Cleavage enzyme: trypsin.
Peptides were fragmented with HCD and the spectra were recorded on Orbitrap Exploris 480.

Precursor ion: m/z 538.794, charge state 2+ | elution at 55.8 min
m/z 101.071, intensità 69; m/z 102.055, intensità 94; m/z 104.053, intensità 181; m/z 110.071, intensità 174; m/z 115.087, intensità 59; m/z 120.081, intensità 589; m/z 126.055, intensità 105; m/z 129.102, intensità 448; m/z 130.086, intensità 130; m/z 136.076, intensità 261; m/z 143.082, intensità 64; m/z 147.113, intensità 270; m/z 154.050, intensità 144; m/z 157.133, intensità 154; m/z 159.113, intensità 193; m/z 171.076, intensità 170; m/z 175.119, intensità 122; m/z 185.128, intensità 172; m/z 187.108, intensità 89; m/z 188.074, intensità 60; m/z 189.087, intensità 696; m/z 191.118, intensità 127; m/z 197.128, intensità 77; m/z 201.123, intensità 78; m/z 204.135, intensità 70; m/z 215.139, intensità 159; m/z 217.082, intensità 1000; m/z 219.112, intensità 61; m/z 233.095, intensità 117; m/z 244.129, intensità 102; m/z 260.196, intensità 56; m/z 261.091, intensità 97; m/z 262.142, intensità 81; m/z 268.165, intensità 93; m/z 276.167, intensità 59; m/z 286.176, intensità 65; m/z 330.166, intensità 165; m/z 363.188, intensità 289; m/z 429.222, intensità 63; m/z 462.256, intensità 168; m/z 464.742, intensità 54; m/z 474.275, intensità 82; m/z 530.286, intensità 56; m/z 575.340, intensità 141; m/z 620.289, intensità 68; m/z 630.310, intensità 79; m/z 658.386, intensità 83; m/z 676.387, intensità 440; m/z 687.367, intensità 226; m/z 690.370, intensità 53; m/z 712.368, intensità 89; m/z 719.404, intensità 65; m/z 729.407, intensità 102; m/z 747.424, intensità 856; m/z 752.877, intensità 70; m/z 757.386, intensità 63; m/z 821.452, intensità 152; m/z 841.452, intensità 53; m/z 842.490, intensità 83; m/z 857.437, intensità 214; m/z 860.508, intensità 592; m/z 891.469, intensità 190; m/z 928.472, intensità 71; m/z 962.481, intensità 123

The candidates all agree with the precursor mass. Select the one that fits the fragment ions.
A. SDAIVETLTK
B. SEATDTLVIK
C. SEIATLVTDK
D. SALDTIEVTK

(C)
The b and y ion matches total 1 for A, 4 for B, 10 for C and 1 for D.

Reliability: 99%
What each peak is:
b(2) 217.082
y(7) 747.424
a(2) 189.087
y(8) 860.508
y(1)-H2O 129.102
y(6) 676.387
y(3) 363.188
y(1) 147.113
IA internal 185.128
y(4) 462.256
b(3) 330.166
TL internal 215.139
IA-CO internal 157.133
y(5) 575.340
y(1)-NH3 130.086
y(2)-H2O 244.129
y(7)-H2O 729.407
Imm-E 102.055
IAT-H2O internal 268.165
y(8)-H2O 842.490
y(2) 262.142
VT internal 201.123
TL-H2O internal 197.128
IAT internal 286.176
precursor-NH3 2+ 530.286